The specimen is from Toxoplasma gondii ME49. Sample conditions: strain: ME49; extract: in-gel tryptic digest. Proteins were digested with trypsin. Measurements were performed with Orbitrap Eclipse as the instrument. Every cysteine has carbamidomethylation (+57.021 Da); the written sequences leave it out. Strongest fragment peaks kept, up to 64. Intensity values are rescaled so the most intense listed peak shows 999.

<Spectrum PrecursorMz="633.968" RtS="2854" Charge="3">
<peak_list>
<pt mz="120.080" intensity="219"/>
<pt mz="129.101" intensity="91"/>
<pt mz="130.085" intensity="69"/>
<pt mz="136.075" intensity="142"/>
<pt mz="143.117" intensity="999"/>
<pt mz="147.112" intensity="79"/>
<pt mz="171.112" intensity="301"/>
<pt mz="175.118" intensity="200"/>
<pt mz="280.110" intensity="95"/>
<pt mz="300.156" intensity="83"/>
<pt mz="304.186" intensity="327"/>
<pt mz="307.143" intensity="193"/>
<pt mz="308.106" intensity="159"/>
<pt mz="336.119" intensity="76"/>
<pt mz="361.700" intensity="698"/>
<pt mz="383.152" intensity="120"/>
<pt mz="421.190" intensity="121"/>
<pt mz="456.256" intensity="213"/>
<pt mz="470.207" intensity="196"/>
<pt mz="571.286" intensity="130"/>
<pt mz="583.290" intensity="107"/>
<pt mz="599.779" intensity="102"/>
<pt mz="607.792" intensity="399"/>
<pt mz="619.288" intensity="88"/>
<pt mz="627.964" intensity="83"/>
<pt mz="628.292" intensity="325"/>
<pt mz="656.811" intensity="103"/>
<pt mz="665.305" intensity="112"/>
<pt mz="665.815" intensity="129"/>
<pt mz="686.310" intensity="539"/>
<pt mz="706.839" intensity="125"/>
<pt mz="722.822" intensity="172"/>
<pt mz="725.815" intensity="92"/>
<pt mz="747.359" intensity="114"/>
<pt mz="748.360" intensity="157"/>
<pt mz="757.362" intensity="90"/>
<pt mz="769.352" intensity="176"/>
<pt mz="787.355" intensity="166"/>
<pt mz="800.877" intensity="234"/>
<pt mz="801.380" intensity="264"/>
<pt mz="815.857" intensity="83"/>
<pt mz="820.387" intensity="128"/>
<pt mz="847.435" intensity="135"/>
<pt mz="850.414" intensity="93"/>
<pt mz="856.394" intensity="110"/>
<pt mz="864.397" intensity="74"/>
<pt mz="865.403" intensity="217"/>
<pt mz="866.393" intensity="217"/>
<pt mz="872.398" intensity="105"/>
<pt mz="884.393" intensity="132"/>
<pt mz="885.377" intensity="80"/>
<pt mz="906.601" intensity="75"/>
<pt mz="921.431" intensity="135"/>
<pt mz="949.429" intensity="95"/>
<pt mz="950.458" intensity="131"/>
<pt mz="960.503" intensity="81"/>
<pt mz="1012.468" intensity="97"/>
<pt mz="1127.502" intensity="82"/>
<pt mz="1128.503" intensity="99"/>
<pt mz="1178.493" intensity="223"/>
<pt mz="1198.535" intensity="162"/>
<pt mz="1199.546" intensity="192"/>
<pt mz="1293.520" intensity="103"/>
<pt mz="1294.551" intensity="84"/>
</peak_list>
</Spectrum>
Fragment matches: 361.700 y5++, 686.310 b6, 607.792 y9++, 304.186 y4++, 628.292 precursor-NH3+++, 1178.493 b10, 120.080 immonium F, 456.256 b4, 175.118 y1, 769.352 b7-H2O, 722.822 y11++, 787.355 b7, 136.075 immonium Y, 571.286 b5, 820.387 y6-NH3, 665.305 y10++, 872.398 y14++, 1293.520 b11, 949.429 y7-NH3, 300.156 LAD internal, 627.964 precursor-H2O+++, 815.857 y13++
Proposed sequence: RLADDDTFEDDRLYR
Assignment confidence: 99%
Competing matches: -
Mods: none; Monoisotopic mass: 1898.8759 Da; Intensity explained: 43%; Protein match: Rhoptry protein ROP15 (ROP15, S8GHP7); Location: 276-290; Taxon: Toxoplasma gondii